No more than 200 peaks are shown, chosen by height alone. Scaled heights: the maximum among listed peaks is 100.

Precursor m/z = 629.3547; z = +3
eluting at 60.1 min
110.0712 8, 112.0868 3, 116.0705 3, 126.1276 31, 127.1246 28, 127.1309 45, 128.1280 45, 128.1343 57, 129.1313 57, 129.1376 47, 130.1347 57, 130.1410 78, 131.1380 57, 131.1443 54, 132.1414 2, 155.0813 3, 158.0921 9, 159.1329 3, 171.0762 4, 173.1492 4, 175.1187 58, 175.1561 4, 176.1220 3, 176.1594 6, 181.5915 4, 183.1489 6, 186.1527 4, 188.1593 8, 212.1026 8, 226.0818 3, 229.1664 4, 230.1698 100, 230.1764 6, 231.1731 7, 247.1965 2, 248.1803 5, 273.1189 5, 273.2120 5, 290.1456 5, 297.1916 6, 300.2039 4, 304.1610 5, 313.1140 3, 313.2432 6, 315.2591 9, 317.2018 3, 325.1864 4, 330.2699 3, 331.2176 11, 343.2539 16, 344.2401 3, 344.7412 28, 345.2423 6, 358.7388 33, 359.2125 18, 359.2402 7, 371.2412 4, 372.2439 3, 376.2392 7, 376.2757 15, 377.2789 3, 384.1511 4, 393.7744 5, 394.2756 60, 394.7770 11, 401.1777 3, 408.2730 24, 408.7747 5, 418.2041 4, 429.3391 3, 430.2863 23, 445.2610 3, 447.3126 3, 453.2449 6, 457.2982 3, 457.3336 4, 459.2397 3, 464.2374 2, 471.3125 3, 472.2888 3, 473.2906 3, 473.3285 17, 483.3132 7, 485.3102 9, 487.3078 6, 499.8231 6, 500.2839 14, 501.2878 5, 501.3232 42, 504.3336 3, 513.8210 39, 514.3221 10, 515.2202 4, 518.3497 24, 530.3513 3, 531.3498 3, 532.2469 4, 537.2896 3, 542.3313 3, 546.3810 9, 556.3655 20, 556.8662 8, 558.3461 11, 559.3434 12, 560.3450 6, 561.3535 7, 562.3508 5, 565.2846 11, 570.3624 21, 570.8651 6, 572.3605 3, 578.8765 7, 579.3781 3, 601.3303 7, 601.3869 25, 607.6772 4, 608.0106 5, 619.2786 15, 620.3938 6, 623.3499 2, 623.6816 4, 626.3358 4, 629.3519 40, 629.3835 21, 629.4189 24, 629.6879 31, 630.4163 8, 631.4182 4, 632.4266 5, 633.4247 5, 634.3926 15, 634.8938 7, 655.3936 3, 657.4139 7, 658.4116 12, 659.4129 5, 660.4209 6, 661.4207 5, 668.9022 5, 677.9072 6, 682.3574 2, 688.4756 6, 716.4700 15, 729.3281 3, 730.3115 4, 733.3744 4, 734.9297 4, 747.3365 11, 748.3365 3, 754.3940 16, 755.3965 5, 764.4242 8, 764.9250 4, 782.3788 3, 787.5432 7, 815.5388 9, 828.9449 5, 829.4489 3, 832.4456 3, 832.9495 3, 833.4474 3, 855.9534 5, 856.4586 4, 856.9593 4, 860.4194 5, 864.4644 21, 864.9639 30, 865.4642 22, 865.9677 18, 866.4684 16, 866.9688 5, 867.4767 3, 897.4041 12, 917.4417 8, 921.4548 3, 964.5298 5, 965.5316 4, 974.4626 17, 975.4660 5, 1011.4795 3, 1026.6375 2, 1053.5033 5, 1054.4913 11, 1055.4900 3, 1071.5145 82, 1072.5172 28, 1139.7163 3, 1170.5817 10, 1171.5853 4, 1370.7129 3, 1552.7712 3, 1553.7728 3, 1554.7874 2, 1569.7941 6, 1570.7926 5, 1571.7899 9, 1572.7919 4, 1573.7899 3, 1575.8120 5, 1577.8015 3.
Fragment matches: whole tag (230.1698), y10 (1071.5145), tag reporter (130.1410), y1 (175.1187), tag reporter (129.1313), tag reporter (130.1347), tag reporter (128.1343), tag reporter (131.1380), tag reporter (131.1443), tag reporter (129.1376), tag reporter (127.1309), tag reporter (128.1280), p³⁺ (629.3519), b6²⁺ (513.8210), b2²⁺ (358.7388), p³⁺ isotope (629.6879), tag reporter (126.1276), y10 isotope (1072.5172), tag reporter (127.1246), b3²⁺ (408.2730), b7²⁺ (570.3624), b1 (359.2125), y9 (974.4626), b8²⁺ (634.3926), b2 (716.4700), y5 (619.2786), a1 (331.2176), y10-NH3 (1054.4913), y6 (747.3365), y11 (1170.5817), b6²⁺ isotope (514.3221), b3 (815.5388), y1-NH3 (158.0921), b5²⁺ (485.3102), internal-PGG (212.1026), y8 (917.4417), y12²⁺ (764.4242), b7-H2O²⁺ (561.3535), b2²⁺ isotope (359.2402), a3 (787.5432), whole tag isotope (231.1731), b8²⁺ isotope (634.8938), internal-PGGLQ (453.2449), b9²⁺ (677.9072), b7²⁺ isotope (570.8651), a2 (688.4756), b3²⁺ isotope (408.7747), y10-H2O (1053.5033), y7 (860.4194), y2 (290.1456), y2-NH3 (273.1189), y9 isotope (975.4660), b9-H2O²⁺ (668.9022), y4-NH3 (515.2202), y12²⁺ isotope (764.9250), y4 (532.2469), y6-NH3 (730.3115), internal-PGGL (325.1864), y11 isotope (1171.5853), y3 (418.2041), p-NH3³⁺ (623.6816), b10²⁺ (734.9297), y1 isotope (176.1220), y10-NH3 isotope (1055.4900), y3-NH3 (401.1777), immonium R-NH3 (112.0868), y6-H2O (729.3281), y6 isotope (748.3365), b7 (1139.7163), tag reporter isotope (132.1414), b6 (1026.6375), p-H2O³⁺ (623.3499)
Candidate: [TMT6plex]-EK[TMT6plex]VPGGLQSNQDR
Est. probability: 99%
Close rivals: -
PTMs: a TMT 6/10/11-plex tag on the N-terminus and a TMT 6/10/11-plex tag on K2 | Elemental formula: C74[13C]8H138N22[15N]2O26 | Error: -0.0 ppm | Explained intensity: 58%

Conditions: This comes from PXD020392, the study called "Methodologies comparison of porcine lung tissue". This sample is of Sus scrofa domesticus origin. Experimental condition: material: lung tissue; tmt mix: control and hydrogen sulfide inhalation lung samples; fraction: fraction 4. Protease for the digest: trypsin. The fragmentation method was HCD, and the measurements were made on Orbitrap Fusion Lumos.